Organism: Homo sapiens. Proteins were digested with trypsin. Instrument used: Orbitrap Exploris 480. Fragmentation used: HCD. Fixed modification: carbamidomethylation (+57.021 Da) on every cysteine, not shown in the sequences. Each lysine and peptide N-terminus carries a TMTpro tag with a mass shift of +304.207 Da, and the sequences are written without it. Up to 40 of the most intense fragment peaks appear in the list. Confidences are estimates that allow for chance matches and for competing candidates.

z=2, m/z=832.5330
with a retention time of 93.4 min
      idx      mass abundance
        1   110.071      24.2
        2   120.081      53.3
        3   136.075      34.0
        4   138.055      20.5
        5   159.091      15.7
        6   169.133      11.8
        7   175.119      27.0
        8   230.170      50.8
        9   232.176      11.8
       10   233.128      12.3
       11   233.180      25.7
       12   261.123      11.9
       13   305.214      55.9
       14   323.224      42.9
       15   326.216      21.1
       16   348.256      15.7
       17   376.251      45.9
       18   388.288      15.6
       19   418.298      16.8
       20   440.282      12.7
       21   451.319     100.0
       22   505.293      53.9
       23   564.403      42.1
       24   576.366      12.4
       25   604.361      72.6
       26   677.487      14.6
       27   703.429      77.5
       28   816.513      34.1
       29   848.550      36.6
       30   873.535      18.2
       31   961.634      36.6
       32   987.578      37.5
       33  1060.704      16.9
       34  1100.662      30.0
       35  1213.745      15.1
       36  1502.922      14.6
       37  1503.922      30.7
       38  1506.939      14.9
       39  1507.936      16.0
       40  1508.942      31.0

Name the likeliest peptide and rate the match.
AEVVLGNIIK, probability 99%

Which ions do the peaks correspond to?
305.214: intact tag
348.256: a1+
376.251: b1+
451.319: y1+
505.293: b2+
564.403: y2+
576.366: a3+
604.361: b3+
677.487: y3+
703.429: b4+
816.513: b5+
848.550: y5+
873.535: b6+
961.634: y6+
987.578: b7+
1060.704: y7+
1100.662: b8+
1213.745: b9+

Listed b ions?
b1, b2, b3, b4, b5, b6, b7, b8 and b9.

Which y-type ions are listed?
y1, y2, y3, y5, y6 and y7.

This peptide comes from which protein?
Voltage-gated potassium channel subunit beta-2 (KCNAB2, Q13303), residues 95 to 104.

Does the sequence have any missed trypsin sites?
Missed sites: 0.